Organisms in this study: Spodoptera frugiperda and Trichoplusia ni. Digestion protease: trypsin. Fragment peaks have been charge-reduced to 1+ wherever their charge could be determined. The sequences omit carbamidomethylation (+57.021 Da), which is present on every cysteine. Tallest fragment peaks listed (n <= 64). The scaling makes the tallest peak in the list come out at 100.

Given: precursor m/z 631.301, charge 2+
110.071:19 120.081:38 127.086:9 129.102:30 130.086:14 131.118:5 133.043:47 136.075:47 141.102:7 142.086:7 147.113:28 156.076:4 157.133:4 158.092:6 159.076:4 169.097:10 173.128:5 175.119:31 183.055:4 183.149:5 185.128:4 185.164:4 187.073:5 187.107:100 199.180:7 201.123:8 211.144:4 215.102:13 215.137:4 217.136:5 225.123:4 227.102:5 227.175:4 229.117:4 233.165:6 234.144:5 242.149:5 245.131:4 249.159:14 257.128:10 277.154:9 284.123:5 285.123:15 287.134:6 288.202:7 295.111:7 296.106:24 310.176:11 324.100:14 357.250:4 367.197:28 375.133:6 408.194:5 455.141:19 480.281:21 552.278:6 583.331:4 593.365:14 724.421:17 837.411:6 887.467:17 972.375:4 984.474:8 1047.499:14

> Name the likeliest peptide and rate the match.
DVCYMLLGYK (confidence 0.99)

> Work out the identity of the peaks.
147.113 [y1 +K] | 310.176 [y2 +Y] | 367.197 [y3 +G] | 480.281 [y4 +L] | 593.365 [y5 +L] | 887.467 [y7 +YM] | 1047.499 [y8 +C] | 215.102 [b2 +DV] | 375.133 [b3 +C] | 129.102 [y1-H2O] | 130.086 [y1-NH3] | 187.107 [a2] | 408.194 [internal-YML] | 455.141 [internal-CYM] | 133.043 [immonium C(cam)] | 136.075 [immonium Y]

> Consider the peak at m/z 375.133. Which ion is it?
It is b3 at m/z 375.133: the first 3 residues (DVC), charge 1+.